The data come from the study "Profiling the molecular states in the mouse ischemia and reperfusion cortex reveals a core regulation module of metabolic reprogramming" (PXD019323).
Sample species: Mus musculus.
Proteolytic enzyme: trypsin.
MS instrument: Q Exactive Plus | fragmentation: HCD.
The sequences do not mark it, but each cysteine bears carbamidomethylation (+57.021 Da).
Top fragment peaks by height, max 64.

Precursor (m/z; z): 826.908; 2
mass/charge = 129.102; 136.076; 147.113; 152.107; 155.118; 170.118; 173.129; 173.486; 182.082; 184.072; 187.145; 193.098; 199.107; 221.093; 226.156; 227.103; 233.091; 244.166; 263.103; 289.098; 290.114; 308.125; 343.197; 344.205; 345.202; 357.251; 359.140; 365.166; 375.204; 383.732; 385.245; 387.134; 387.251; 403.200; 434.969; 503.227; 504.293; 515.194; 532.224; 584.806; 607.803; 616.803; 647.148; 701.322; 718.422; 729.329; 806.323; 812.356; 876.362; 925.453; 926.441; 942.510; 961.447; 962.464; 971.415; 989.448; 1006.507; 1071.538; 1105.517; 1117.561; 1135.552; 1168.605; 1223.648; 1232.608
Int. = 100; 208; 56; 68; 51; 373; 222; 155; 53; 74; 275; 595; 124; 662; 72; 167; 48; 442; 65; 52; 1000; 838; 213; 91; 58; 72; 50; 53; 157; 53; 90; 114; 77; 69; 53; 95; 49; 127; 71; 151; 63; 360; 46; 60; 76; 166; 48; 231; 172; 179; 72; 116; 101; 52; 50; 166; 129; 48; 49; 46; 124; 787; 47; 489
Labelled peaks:
- y1, 147.113
- y2, 244.166
- y3, 357.251
- y4, 504.293
- y5, 718.422
- y7, 1006.507
- y8, 1135.552
- y9, 1232.608
- y9^2, 616.803
- b2, 221.093
- b3, 308.125
- y1-18, 129.102
- y2-18, 226.156
- y7-64, 942.510
- y9-64, 1168.605
- y9-64^2, 584.806
- y9-18^2, 607.803
- b3-18, 290.114
- b4-18, 403.200
- a2, 193.098
- internal PE-28, 199.107
- internal PE, 227.103
- internal CQ, 289.098
- internal QK[hydroxyisobutyryl], 343.197
- internal PEC, 387.134
- internal CQK[hydroxyisobutyryl], 503.227
- internal PECQ, 515.194
- internal PECQK[hydroxyisobutyryl], 729.329
- internal PECQK[hydroxyisobutyryl]M[Oxidation], 876.362
- imm Y, 136.076
Top candidate: GYSIPECQK[hydroxyisobutyryl]M[Oxidation]LPK, probable
Modified residues: hydroxyisobutyrylation on K9 and oxidation on M10; Intensity explained: 70%; Organism: Mus musculus; Precursor neutral mass: 1651.801 Da